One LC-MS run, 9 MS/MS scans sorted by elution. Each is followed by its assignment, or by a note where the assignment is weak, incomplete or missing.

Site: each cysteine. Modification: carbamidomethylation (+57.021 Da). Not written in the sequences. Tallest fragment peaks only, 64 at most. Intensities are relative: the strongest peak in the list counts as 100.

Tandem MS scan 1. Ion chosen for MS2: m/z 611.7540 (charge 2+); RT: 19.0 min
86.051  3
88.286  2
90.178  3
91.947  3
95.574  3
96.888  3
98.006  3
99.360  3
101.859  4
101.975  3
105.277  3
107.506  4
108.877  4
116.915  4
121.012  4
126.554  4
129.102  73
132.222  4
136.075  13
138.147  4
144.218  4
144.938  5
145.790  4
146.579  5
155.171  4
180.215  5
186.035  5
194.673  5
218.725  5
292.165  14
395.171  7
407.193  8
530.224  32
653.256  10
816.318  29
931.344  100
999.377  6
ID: unassigned

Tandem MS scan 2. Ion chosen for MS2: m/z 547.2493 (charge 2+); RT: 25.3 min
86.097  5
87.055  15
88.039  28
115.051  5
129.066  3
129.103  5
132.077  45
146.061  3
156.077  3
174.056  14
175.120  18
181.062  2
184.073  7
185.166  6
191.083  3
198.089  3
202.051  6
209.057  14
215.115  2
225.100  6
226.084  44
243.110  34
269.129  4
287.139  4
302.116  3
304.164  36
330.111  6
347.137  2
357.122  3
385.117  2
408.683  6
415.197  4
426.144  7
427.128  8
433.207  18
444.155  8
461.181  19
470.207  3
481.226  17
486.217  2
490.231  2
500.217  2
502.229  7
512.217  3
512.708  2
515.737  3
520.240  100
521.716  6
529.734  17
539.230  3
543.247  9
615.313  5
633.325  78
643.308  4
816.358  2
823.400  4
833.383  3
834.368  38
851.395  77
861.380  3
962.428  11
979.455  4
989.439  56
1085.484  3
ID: no confident match

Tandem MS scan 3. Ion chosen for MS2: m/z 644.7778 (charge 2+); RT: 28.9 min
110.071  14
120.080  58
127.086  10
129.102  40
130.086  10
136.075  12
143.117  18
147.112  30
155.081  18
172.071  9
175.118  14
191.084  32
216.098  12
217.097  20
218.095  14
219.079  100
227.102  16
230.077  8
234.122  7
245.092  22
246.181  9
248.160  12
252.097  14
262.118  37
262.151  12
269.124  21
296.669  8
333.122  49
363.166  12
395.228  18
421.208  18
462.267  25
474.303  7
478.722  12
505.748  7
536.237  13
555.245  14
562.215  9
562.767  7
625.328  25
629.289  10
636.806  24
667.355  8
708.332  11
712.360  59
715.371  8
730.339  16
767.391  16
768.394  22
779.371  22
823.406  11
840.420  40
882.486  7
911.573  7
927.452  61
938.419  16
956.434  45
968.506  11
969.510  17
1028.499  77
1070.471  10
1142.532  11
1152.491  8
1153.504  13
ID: unknown
Part of the spectrum fits: FNTSQSYSISR (2+, m/z 645.31): 175.118 (y1+) | 262.118 (b2+) | 262.151 (y2+) | 363.166 (b3+) | 462.267 (y4+) | 625.328 (y5+) | 712.360 (y6+) | 840.420 (y7+) | 927.452 (y8+) | 1028.499 (y9+)

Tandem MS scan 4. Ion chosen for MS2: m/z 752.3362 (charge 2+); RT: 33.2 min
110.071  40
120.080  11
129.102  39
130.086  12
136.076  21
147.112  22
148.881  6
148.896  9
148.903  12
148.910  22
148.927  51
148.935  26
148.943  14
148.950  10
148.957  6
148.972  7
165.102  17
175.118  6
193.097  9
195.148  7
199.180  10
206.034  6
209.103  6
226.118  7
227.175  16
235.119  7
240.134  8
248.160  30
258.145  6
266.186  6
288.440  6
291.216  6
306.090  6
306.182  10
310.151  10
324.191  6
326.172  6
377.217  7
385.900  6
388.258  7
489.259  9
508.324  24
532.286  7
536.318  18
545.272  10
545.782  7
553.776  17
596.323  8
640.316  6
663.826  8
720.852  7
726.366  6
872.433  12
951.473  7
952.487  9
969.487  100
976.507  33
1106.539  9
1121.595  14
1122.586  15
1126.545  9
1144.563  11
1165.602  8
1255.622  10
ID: no reliable match

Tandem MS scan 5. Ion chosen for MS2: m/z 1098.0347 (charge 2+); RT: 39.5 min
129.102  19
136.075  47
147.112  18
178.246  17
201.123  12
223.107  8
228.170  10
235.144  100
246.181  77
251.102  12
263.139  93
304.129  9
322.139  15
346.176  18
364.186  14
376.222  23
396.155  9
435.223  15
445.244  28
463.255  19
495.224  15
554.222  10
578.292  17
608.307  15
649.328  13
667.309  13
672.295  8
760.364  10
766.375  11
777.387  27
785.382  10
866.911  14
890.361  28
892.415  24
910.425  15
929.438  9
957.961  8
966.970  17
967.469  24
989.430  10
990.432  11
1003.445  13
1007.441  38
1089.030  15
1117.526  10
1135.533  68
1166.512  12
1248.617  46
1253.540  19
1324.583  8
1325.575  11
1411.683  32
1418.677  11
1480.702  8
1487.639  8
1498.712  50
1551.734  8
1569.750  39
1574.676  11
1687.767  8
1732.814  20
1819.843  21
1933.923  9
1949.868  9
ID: unassigned

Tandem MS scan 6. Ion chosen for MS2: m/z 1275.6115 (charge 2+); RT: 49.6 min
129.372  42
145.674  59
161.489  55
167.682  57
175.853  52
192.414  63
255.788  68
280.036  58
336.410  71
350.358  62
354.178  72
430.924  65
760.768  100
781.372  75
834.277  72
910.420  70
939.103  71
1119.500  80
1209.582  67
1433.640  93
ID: none found

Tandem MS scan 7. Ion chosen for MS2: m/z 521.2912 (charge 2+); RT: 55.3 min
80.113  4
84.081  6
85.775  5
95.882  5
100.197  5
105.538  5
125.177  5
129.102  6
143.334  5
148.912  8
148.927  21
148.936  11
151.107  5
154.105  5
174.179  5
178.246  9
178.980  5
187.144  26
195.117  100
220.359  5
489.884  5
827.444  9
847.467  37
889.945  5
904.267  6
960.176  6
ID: no peptide assigned

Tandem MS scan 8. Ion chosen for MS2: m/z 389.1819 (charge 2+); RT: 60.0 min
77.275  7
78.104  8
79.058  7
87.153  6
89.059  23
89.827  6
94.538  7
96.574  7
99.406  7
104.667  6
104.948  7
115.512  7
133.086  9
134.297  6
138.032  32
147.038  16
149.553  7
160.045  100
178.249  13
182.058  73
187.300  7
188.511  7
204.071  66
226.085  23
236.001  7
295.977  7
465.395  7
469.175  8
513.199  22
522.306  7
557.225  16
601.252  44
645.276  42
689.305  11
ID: no confident match

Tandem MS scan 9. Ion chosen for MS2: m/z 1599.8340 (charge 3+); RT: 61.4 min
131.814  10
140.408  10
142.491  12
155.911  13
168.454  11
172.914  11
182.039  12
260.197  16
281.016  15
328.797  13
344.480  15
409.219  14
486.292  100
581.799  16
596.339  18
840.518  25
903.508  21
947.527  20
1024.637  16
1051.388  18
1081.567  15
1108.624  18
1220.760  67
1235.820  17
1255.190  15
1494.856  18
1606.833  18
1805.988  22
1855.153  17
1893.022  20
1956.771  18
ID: unknown

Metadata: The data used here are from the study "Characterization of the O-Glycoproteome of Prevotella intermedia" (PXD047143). Organism of origin: Prevotella intermedia ATCC 25611 = DSM 20706. Proteolysis: trypsin. Acquired on Orbitrap Fusion Lumos.